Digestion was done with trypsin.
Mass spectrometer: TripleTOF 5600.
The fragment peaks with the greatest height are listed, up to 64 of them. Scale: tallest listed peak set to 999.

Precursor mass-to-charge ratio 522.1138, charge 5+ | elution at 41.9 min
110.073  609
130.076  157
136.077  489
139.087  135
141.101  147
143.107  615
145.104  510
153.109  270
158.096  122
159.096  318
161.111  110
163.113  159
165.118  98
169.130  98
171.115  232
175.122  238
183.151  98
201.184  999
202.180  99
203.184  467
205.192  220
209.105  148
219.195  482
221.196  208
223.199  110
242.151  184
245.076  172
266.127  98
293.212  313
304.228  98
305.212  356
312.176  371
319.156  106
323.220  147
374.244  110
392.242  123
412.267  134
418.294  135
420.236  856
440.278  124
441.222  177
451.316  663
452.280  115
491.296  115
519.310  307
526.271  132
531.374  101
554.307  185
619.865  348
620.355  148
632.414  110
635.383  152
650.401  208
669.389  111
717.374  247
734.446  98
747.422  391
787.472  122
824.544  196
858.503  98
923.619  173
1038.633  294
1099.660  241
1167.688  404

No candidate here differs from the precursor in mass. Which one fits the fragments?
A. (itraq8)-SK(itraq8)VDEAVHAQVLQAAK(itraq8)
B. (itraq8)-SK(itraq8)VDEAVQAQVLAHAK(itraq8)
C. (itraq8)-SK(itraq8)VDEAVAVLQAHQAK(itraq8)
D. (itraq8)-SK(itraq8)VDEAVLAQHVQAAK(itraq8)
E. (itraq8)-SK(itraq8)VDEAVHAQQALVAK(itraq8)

C. Match counts for b and y ions: 9 for A, 9 for B, 12 for C, 9 for D and 9 for E.

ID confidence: confident
Peaks accounted for: 451.316 is y1 +K(itraq8) | 787.472 is y4 +HQA | 858.503 is y5 +A | 1099.660 is y7 +LQ | 635.383 is y9^2+ +AV | 392.242 is b1 +(itraq8)-S | 824.544 is b2 +K(itraq8) | 923.619 is b3 +V | 1038.633 is b4 +D | 1167.688 is b5 +E | 619.865 is b6^2+ +A | 669.389 is b7^2+ +V | 242.151 is int(AVA) | 110.073 is immonium H | 305.212 is tag ion